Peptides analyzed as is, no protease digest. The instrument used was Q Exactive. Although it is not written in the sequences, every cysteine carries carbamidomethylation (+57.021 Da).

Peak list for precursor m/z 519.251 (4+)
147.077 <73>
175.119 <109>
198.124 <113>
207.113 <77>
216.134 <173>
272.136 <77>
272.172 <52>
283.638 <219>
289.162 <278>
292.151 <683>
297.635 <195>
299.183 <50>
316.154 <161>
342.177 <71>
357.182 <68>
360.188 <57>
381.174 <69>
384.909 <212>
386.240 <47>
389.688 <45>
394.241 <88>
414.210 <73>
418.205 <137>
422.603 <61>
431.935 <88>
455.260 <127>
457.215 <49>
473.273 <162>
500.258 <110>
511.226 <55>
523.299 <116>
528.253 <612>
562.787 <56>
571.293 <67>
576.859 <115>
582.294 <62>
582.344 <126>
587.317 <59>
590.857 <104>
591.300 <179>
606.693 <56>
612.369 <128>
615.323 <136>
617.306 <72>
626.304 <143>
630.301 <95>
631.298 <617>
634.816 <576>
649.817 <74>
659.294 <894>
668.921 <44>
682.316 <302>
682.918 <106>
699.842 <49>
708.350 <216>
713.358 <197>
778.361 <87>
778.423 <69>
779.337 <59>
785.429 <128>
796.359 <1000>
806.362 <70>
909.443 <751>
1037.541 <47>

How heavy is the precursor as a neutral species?
Multiplying (m/z − 1.00728) by 4 gives a neutral mass of 2072.975 Da.

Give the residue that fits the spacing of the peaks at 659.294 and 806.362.
Spacing 147.068 -> phenylalanine (F), residue mass 147.068.

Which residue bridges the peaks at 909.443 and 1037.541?
Between the peaks lies a gap of 128.098, matching lysine (K), for which the residue mass is 128.095.

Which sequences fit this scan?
{"AARDNMFSGSKINYTENR": "almost certain, 99%"}

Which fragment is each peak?
y1+ at 175.119; int. SK-H2O at 198.124; int. SK at 216.134; y2-NH3+ at 272.136; y2+ at 289.162; b3+ at 299.183; int. SGSK at 360.188; int. GSKI at 386.240; b4+ at 414.210; y3+ at 418.205; int. ARDN at 457.215; a5+ at 500.258; b5-NH3+ at 511.226; b5+ at 528.253; y9++ at 562.787; y10-H2O++ at 582.294; y10++ at 591.300; y11-NH3++ at 626.304; b12-NH3++ at 631.298; y11++ at 634.816; b6+ at 659.294; y5+ at 682.316; y12-NH3++ at 699.842; y12++ at 708.350; y6-NH3+ at 779.337; y6+ at 796.359; b7+ at 806.362; y7+ at 909.443; y8+ at 1037.541

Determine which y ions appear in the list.
y1, y2, y3, y5, y6, y7, y8, y9, y10, y11 and y12.